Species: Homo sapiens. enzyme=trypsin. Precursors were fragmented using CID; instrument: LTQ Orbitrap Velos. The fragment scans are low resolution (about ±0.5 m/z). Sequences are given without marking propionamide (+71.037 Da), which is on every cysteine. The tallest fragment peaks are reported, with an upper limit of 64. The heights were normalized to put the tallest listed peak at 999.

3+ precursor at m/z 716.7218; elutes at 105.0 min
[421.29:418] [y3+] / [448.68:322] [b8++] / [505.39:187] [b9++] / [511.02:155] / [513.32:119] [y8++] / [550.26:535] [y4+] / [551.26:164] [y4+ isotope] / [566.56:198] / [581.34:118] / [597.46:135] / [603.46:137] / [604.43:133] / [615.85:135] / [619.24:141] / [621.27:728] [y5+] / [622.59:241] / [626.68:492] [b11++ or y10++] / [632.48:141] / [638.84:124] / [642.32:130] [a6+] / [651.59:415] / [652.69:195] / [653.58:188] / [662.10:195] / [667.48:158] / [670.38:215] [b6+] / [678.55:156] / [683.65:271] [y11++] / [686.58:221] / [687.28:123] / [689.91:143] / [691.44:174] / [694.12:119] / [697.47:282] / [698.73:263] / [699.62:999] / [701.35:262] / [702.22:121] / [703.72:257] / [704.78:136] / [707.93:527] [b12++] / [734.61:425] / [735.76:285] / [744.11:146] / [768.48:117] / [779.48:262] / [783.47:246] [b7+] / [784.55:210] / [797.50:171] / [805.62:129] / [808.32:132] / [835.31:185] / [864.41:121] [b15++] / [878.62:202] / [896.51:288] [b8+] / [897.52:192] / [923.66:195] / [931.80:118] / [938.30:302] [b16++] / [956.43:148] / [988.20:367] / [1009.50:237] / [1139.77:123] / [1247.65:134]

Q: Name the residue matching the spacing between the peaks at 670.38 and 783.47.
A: Delta = 113.09; match: leucine or isoleucine (L/I) (residue mass 113.08).

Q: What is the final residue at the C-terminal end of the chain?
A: Arginine (R).

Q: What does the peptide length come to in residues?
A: 18 residues long.

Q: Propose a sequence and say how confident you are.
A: RDDIGIILINQYIAEM[Oxidation]VR (confidence 0.99)

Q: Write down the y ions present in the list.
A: y3, y4, y5, y8 and y11.

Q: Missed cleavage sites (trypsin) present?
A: The peptide has 1, after R1.

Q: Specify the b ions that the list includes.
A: b6, b7, b8, b9, b12, b15 and b16.

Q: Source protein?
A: V-type proton ATPase subunit F (ATP6V1F, Q16864), residues 58 to 75.